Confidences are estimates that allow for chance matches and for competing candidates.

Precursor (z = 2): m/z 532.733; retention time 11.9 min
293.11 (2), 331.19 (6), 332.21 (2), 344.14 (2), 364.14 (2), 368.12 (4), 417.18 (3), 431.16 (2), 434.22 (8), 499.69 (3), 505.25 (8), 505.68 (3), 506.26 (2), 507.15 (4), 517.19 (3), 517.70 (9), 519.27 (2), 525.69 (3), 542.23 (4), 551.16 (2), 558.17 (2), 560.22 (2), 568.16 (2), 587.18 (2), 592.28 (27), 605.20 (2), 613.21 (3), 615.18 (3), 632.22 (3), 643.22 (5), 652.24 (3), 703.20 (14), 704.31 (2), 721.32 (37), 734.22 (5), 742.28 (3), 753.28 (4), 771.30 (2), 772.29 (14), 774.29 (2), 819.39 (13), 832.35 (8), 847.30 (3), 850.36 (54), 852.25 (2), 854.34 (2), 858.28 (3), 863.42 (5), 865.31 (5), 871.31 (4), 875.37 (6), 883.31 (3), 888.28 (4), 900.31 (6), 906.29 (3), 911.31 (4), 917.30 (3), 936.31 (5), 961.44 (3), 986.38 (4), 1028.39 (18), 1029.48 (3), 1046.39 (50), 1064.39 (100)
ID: DVEESAGMAR
Certainty: near certain, 99%
Elemental formula: C41H69N13O18S; Share of listed intensity explained: 28%; Backbone bonds with an ion: 5 of 9; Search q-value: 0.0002; Source protein: SAP domain-containing protein (PDIGIT_LOCUS11761, A0A9W4XUY4); Organism: Periconia digitata
Explained peaks: 344.14 -> b3, 434.22 -> y4, 505.25 -> y5, 560.22 -> b5, 592.28 -> y6, 721.32 -> y7, 832.35 -> y8-H2O, 850.36 -> y8

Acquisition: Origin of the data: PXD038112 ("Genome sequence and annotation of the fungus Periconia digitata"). The biological source of the sample is Periconia digitata. Cleaved with trypsin. Data were collected on timsTOF Pro.